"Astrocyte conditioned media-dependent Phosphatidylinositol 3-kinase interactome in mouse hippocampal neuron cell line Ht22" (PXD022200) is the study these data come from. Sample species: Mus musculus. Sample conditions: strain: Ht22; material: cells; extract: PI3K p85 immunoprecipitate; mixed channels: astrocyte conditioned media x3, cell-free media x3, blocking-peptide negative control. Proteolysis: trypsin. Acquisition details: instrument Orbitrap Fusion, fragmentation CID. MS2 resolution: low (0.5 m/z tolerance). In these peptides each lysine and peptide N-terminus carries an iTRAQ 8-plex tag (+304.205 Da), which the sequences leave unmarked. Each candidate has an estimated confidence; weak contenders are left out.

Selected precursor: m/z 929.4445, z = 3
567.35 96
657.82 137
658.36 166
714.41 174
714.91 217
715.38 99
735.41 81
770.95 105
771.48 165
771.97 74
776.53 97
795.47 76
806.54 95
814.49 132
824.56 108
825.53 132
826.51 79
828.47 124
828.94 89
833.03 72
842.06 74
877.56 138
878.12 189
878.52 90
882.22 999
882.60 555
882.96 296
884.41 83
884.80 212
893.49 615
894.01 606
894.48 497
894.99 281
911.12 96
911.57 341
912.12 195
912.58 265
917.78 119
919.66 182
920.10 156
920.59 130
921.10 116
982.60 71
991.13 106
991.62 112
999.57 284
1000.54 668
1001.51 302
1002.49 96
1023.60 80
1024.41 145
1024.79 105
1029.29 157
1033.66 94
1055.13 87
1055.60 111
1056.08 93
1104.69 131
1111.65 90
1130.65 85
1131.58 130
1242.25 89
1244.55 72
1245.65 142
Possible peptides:
  EQQN(+0.98)AFYEILNMPNLNEEQ(+0.98)R (confidence 15%)
  EQQN(+0.98)AFYEILNMPNLN(+0.98)EEQR (confidence 15%)
  EQ(+0.98)QNAFYEILNMPNLNEEQ(+0.98)R (confidence 10%)
  EQ(+0.98)QNAFYEILNMPNLN(+0.98)EEQR (confidence 10%)
Positional isomers that this scan does not fully resolve.
Annotation for the leading candidate: 771.48 -> b10 2+ or y6-H2O, 828.47 -> b11 2+, 882.22 -> y14 2+, 894.01 -> b12 2+, 991.62 -> y16 2+, 999.57 -> b14 2+, 1000.54 -> y8, 1001.51 -> y8 M+1, 1023.60 -> b6, 1056.08 -> b15 2+, 1131.58 -> y9, 1242.25 -> b18 2+, 1245.65 -> y10